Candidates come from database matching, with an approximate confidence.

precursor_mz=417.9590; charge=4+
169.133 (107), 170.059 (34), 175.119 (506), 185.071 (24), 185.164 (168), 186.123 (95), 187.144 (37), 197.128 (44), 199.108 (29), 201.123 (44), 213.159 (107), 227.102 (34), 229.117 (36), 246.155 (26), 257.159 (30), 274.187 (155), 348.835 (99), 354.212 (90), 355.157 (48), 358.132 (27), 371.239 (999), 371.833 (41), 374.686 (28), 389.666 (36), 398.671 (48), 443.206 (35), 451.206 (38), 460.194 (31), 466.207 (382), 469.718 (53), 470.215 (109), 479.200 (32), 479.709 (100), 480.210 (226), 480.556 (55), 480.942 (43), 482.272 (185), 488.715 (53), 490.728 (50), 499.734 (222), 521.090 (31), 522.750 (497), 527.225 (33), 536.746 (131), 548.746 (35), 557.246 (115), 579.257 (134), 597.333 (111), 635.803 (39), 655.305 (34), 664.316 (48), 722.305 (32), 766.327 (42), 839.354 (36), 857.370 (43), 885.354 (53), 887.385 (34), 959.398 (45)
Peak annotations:
- 175.119: y1 +R
- 274.187: y2 +V
- 371.239: y3 +P
- 186.123: y3 2+
- 597.333: y5 +PE
- 557.246: y9 2+
- 664.316: y11 2+ +TL
- 213.159: b2 +LV
- 959.398: b8
- 257.159: y2-NH3
- 354.212: y3-NH3
- 482.272: y4-H2O
- 655.305: y11-H2O 2+
- 185.164: a2
- 169.133: int(PV-CO)
- 197.128: int(PV)
- 199.108: int(PE-CO)
- 201.123: int(VE-CO)
- 227.102: int(PE)
- 229.117: int(VE)
ID: LVETLDSYIPEPVR + a calcium ion in place of two protons (+37.947 Da) (site open) (0.90)
Organism: Pseudomonas aeruginosa

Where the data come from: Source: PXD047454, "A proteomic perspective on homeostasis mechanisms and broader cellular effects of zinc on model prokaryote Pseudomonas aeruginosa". Sample from Pseudomonas aeruginosa PAO1. Cell pellets lysed in HEPES/SDS, benzonase, DTT/iodoacetamide, magnetic bead (SP3-like) clean-up, trypsin digestion; C18 nanoLC 240-min gradient on Q Exactive, DDA top10 and DIA 24 m/z windows. Recorded for this sample: material: cells; medium: M9 minimal medium; time: 16 h (mid-log phase). Proteolysis was carried out with trypsin. Note that the instrument was Q Exactive.